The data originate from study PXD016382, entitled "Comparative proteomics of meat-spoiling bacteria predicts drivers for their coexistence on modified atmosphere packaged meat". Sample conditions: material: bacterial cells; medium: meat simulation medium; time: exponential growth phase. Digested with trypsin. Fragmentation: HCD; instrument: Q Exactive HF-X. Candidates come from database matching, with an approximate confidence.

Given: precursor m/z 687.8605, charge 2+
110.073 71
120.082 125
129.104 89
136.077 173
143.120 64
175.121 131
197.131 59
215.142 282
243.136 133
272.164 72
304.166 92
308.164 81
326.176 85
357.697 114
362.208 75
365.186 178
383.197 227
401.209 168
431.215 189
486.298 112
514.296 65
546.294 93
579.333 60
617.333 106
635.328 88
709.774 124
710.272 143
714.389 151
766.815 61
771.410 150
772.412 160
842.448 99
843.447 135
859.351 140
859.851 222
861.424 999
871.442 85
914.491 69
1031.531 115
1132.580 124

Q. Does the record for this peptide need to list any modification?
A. Modifications to report: none.

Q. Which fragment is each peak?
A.
129.104 → y(1)-H2O
215.142 → a(2)
243.136 → b(2)
272.164 → int(LTG)
326.176 → b(3)-H2O
362.208 → y(3)
383.197 → b(4)-H2O
401.209 → b(4)
431.215 → y(8) 2+
486.298 → a(5)
514.296 → b(5)
635.328 → y(6)
861.424 → y(8)
1031.531 → y(10)
1132.580 → y(11)

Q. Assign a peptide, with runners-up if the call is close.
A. ELTGLPEAMASQK
Match confidence: near certain, 99%

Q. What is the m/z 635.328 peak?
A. The ion observed at m/z 635.328 is y(6). It represents the last 6 residues (AMASQK), charge 1+.

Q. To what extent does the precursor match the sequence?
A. That is an error of +14.8 ppm, since the calculated m/z is 687.8503.